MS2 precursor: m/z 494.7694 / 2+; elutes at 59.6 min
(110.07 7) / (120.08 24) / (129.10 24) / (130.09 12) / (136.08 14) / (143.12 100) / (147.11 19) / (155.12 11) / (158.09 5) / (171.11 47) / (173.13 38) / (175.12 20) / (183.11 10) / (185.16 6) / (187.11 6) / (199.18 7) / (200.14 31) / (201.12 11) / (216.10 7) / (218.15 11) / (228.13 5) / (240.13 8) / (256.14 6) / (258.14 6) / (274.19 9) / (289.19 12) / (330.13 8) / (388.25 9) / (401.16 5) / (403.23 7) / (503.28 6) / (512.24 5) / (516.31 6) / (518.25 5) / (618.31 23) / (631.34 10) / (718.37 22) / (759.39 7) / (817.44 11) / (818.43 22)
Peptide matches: {"GLSIDDVAAK": 0.99}
Mass error: +0.6 ppm
Matched intensity: 59%
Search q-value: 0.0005
Marked peaks:
- y1-H2O, 129.10
- y1-NH3, 130.09
- a2, 143.12
- y1, 147.11
- b2, 171.11
- y2-H2O, 200.14
- y2-NH3, 201.12
- y2, 218.15
- b3-H2O, 240.13
- b3, 258.14
- y3, 289.19
- int(DDV), 330.13
- y4, 388.25
- int(DDVA), 401.16
- y5, 503.28
- y6, 618.31
- y8, 818.43

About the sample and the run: The digestion used trypsin. Instrument used: Q Exactive. Fragmentation used: HCD.